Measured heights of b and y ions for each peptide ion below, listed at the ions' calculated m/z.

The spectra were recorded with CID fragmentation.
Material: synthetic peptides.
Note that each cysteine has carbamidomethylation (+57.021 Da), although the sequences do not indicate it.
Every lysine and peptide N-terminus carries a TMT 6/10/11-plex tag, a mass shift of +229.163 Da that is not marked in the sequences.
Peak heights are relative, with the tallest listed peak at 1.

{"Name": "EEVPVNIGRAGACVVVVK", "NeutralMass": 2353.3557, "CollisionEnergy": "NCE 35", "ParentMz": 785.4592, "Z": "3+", "mz": [359.213, 376.276, 386.778, 475.344, 488.255, 566.341, 574.413, 587.324, 612.351, 644.392, 647.869, 672.903, 673.481, 676.380, 684.377, 711.899, 729.445, 772.549, 791.914, 836.000, 841.448, 884.527, 890.982, 897.488, 932.580, 934.061, 940.517, 990.051, 998.582, 1003.617, 1010.572, 1060.639, 1067.593, 1131.676, 1294.732, 1768.047], "intensity": [0.11, 0.22, 0.02, 0.15, 0.43, 0.01, 0.16, 0.34, 0.11, 0.02, 0.02, 0.06, 0.19, 0.12, 0.03, 0.03, 0.03, 0.06, 0.08, 0.04, 0.17, 1.00, 0.31, 0.12, 0.08, 0.45, 0.29, 0.20, 0.33, 0.03, 0.07, 0.06, 0.03, 0.07, 0.02, 0.01], "label": ["b1", "y1", "y5 2+", "y2", "b2", "y9 2+", "y3", "b3", "b9 2+", "y10 2+", "b10 2+", "y11 2+", "y4", "b11 2+", "b4", "b12 2+", "y12 2+", "y5", "b13 2+", "y14 2+", "b14 2+", "y15 2+", "b15 2+", "b6", "y6", "y16 2+", "b16 2+", "b17 2+", "y17 2+", "y7", "b7", "y8", "b8", "y9", "b10", "y15"]}

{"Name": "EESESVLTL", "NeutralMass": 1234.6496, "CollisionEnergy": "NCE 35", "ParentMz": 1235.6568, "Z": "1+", "mz": [359.213, 488.255, 575.287, 704.330, 791.362, 877.451, 890.430, 1003.515, 1104.562], "intensity": [0.01, 0.07, 0.05, 0.22, 0.37, 0.01, 0.71, 1.00, 0.61], "label": ["b1", "b2", "b3", "b4", "b5", "y8", "b6", "b7", "b8"]}

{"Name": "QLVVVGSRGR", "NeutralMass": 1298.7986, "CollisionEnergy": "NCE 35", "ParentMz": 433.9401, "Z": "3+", "mz": [175.119, 232.140, 238.140, 266.651, 316.185, 358.229, 365.720, 388.242, 415.254, 471.313, 475.274, 532.295, 534.840, 563.351, 570.381, 631.363, 669.450, 730.432, 768.518], "intensity": [0.19, 0.08, 0.02, 0.08, 0.21, 0.30, 0.13, 0.11, 0.53, 0.91, 0.11, 0.40, 0.25, 0.34, 1.00, 0.23, 0.72, 0.09, 0.06], "label": ["y1", "y2", "y4 2+", "y5 2+", "y6 2+", "b1", "y7 2+", "y3", "y8 2+", "b2", "y4", "y5", "b8 2+", "b9 2+", "b3", "y6", "b4", "y7", "b5"]}

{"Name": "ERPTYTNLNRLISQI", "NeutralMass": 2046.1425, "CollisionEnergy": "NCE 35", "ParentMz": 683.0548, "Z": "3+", "mz": [258.161, 359.213, 438.742, 489.266, 515.314, 546.288, 573.361, 586.343, 602.830, 612.367, 659.851, 667.875, 729.462, 737.902, 794.444, 843.505, 844.976, 850.986, 876.478, 894.502, 956.589, 958.531, 1070.632], "intensity": [0.04, 0.04, 0.04, 0.11, 0.11, 0.41, 0.07, 0.04, 0.41, 0.07, 0.15, 0.07, 1.00, 0.19, 0.19, 0.26, 0.11, 0.22, 0.11, 0.22, 0.07, 0.33, 0.07], "label": ["b2 2+", "b1", "b5 2+", "b6 2+", "b2", "b7 2+", "y5", "y10 2+", "b8 2+", "b3", "b9 2+", "y11 2+", "y6", "b10 2+", "b11 2+", "y7", "y14 2+", "b12 2+", "b5", "b13 2+", "y8", "b14 2+", "y9"]}

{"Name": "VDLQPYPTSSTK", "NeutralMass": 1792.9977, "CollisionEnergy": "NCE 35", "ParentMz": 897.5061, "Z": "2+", "mz": [329.239, 376.276, 444.266, 477.323, 557.350, 564.355, 651.387, 685.408, 752.435, 782.461, 849.488, 945.524, 1012.551, 1109.604, 1143.625, 1230.657, 1237.663, 1317.689, 1350.747, 1418.736, 1465.774], "intensity": [0.06, 0.05, 0.45, 0.04, 0.23, 0.05, 0.07, 0.84, 0.02, 0.05, 0.43, 0.19, 0.05, 1.00, 0.02, 0.02, 0.06, 0.01, 0.23, 0.02, 0.09], "label": ["b1", "y1", "b2", "y2", "b3", "y3", "y4", "b4", "y5", "b5", "y6", "b6", "y7", "y8", "b8", "b9", "y9", "b10", "y10", "b11", "y11"]}

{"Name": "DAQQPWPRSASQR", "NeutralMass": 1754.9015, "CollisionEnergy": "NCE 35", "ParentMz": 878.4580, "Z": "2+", "mz": [345.197, 544.293, 548.279, 670.845, 672.351, 706.363, 791.402, 801.433, 955.484, 1084.565, 1411.719, 1581.797], "intensity": [0.03, 0.03, 0.02, 0.01, 0.06, 1.00, 0.04, 0.08, 0.03, 0.02, 0.01, 0.02], "label": ["b1", "b3", "y5", "y11 2+", "b4", "y12 2+", "b12 2+", "y7", "b6", "y9", "y12", "b12"]}

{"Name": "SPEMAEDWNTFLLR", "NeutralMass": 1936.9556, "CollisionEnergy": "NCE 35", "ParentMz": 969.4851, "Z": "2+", "mz": [317.202, 401.287, 543.298, 548.355, 649.403, 674.338, 745.375, 763.446, 874.418, 949.525, 989.445, 1064.552, 1175.524, 1193.595, 1264.632, 1289.567, 1390.615, 1395.673, 1524.715, 1537.683, 1621.768, 1650.767, 1763.851], "intensity": [0.15, 0.02, 0.17, 0.04, 0.04, 0.14, 0.11, 0.07, 0.16, 1.00, 0.74, 0.17, 0.08, 0.13, 0.16, 0.05, 0.04, 0.21, 0.03, 0.03, 0.59, 0.05, 0.09], "label": ["b1", "y3", "b3", "y4", "y5", "b4", "b5", "y6", "b6", "y7", "b7", "y8", "b8", "y9", "y10", "b9", "b10", "y11", "y12", "b11", "y13", "b12", "b13"]}

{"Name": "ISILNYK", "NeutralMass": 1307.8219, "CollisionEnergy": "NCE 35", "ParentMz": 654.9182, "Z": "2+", "mz": [343.254, 376.276, 430.286, 539.339, 543.370, 656.454, 766.466, 770.497, 879.550, 933.561, 966.582], "intensity": [0.35, 0.31, 0.38, 0.30, 0.49, 0.02, 0.64, 0.25, 0.23, 0.15, 1.00], "label": ["b1", "y1", "b2", "y2", "b3", "b4", "y4", "b5", "y5", "b6", "y6"]}

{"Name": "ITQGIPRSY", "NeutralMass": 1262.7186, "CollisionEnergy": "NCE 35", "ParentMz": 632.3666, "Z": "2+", "mz": [269.113, 343.254, 425.214, 444.302, 461.243, 498.314, 522.267, 541.830, 572.361, 692.373, 742.466, 820.431, 839.519, 921.479], "intensity": [0.03, 0.29, 0.02, 0.12, 0.01, 0.59, 0.33, 0.22, 0.21, 0.22, 1.00, 0.15, 0.02, 0.83], "label": ["y2", "b1", "y3", "b2", "y8 2+", "b7 2+", "y4", "b8 2+", "b3", "y6", "b5", "y7", "b6", "y8"]}

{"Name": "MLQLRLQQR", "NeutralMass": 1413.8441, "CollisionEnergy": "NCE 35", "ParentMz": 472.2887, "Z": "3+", "mz": [175.119, 303.178, 350.714, 361.211, 407.256, 431.236, 436.273, 474.295, 492.815, 527.828, 544.320, 556.844, 602.353, 620.873, 715.437], "intensity": [0.17, 0.09, 0.02, 0.33, 0.04, 0.26, 0.28, 0.09, 0.11, 0.19, 0.52, 0.35, 0.44, 1.00, 0.09], "label": ["y1", "y2", "y5 2+", "b1", "y6 2+", "y3", "b5 2+", "b2", "b6 2+", "y8 2+", "y4", "b7 2+", "b3", "b8 2+", "b4"]}

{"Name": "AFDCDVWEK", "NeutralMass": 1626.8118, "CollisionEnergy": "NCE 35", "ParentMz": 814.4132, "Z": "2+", "mz": [301.207, 376.276, 448.276, 505.318, 563.303, 691.398, 723.333, 790.466, 838.360, 905.493, 937.429, 1065.524, 1123.508, 1180.551, 1252.551, 1327.619], "intensity": [0.11, 0.25, 0.09, 0.14, 1.00, 0.33, 0.05, 0.72, 0.66, 0.07, 0.25, 0.73, 0.12, 0.14, 0.27, 0.16], "label": ["b1", "y1", "b2", "y2", "b3", "y3", "b4", "y4", "b5", "y5", "b6", "y6", "b7", "y7", "b8", "y8"]}

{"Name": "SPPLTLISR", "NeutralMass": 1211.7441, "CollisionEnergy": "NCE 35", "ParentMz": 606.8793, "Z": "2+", "mz": [175.119, 244.663, 317.202, 375.235, 400.255, 448.782, 488.319, 589.367, 624.392, 702.451, 725.440, 799.504, 838.524, 896.556, 951.608, 1038.640], "intensity": [0.03, 0.03, 0.33, 0.02, 0.03, 0.16, 0.03, 0.06, 0.05, 0.03, 0.15, 0.12, 0.18, 1.00, 0.11, 0.08], "label": ["y1", "y4 2+", "b1", "y3", "y7 2+", "y8 2+", "y4", "y5", "b4", "y6", "b5", "y7", "b6", "y8", "b7", "b8"]}

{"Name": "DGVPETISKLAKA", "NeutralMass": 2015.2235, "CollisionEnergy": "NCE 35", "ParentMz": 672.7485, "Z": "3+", "mz": [345.197, 402.219, 447.313, 494.850, 501.287, 518.350, 538.366, 594.908, 631.434, 645.431, 693.406, 727.382, 749.948, 758.479, 785.466, 808.013, 828.430, 836.524, 941.514, 988.692, 1028.546, 1075.724, 1515.951], "intensity": [0.09, 0.14, 0.07, 0.05, 0.38, 0.12, 0.14, 0.03, 0.11, 0.22, 0.13, 0.08, 0.16, 1.00, 0.13, 0.02, 0.05, 0.13, 0.03, 0.02, 0.02, 0.03, 0.01], "label": ["b1", "b2", "y2", "y5 2+", "b3", "y3", "y6 2+", "y7 2+", "y4", "y8 2+", "b9 2+", "b5", "b10 2+", "y10 2+", "b11 2+", "y11 2+", "b6", "y12 2+", "b7", "y5", "b8", "y6", "y10"]}

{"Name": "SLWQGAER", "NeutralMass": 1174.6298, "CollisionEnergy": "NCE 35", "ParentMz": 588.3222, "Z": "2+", "mz": [175.119, 304.162, 317.202, 375.199, 430.286, 432.220, 560.279, 616.366, 744.424, 746.358, 801.446, 859.442, 872.483, 1001.525], "intensity": [0.20, 0.03, 0.49, 0.03, 0.61, 0.26, 0.16, 0.58, 0.74, 0.71, 0.44, 0.44, 0.60, 1.00], "label": ["y1", "y2", "b1", "y3", "b2", "y4", "y5", "b3", "b4", "y6", "b5", "y7", "b6", "b7"]}